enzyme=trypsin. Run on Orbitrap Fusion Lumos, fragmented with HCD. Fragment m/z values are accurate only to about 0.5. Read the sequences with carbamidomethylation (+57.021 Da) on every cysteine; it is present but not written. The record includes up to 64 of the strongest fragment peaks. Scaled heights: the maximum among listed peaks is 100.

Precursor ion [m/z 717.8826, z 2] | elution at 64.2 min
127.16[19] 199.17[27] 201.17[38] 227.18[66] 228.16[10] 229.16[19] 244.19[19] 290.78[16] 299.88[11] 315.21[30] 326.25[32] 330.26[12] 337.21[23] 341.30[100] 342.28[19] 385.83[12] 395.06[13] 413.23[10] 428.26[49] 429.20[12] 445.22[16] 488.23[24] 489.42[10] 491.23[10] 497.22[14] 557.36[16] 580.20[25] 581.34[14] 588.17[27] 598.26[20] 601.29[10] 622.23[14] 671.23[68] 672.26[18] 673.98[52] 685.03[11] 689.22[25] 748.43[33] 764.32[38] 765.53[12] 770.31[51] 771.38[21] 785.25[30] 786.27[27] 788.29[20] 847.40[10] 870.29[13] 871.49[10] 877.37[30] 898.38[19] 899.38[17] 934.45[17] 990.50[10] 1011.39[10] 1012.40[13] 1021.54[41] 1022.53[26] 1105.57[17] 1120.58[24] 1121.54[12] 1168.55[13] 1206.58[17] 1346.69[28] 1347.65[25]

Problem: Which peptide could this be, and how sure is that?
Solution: DITDLINNTFIR
Match probability: 99%

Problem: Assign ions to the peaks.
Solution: 764.32 y6, 877.37 y7, 990.50 y8, 1105.57 y9, 1206.58 y10, 229.16 b2, 330.26 b3, 445.22 b4, 671.23 b6, 785.25 b7, 201.17 a2, 672.26 b6 iso1

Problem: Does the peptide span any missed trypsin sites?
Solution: Count: 0.

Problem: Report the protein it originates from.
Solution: Sortilin (SORT1, Q99523, Homo sapiens), residues 156 to 167.